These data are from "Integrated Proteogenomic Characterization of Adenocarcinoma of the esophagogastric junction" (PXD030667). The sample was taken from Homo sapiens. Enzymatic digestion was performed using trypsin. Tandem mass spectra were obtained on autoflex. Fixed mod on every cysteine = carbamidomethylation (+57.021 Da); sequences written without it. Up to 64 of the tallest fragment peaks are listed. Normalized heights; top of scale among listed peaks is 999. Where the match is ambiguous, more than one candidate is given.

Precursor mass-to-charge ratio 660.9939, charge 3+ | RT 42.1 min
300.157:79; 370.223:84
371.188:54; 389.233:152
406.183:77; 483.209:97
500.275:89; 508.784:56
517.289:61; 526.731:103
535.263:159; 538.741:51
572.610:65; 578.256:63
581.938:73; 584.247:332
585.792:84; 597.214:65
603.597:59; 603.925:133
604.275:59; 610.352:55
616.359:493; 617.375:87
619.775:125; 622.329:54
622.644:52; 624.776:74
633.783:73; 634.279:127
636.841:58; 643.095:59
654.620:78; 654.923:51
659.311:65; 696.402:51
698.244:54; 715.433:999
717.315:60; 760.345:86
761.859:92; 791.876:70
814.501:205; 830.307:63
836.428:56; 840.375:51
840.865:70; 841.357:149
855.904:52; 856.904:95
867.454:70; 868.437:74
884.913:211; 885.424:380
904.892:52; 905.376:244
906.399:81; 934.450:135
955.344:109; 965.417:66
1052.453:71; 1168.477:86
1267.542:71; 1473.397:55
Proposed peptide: IVVKDS[Phospho]AGDSDVVVQELK (fairly high, 95%) / IVVKDSAGDS[Phospho]DVVVQELK (very low, 5%)
Too few site-determining ions to place the modification firmly.
Modified residues: phosphorylation on S6
Elemental formula: C82H142N21O33P
Monoisotopic mass: 1979.9817 Da
Explained intensity: 49%
Bonds covered: 9 of 17
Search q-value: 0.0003
Protein: Acetyl-coenzyme A synthetase 2-like, mitochondrial (ACSS1, Q9NUB1)
Position in protein: 596-613
Specificity: one end was not made by the enzyme
Peak identities, taking the likeliest candidate:
- 371.188: internal QEL
- 389.233: y3
- 483.209: b9²⁺
- 500.275: y4-NH3
- 508.784: y9²⁺
- 517.289: y4
- 526.731: b10²⁺
- 535.263: b11-H3PO4²⁺
- 584.247: b11²⁺
- 585.792: y11-H2O²⁺
- 616.359: y5
- 624.776: b12-H2O²⁺
- 633.783: b12²⁺
- 715.433: y6
- 814.501: y7
- 867.454: b9-H3PO4
- 884.913: y16²⁺
- 934.450: y17²⁺
- 965.417: b9
- 1052.453: b10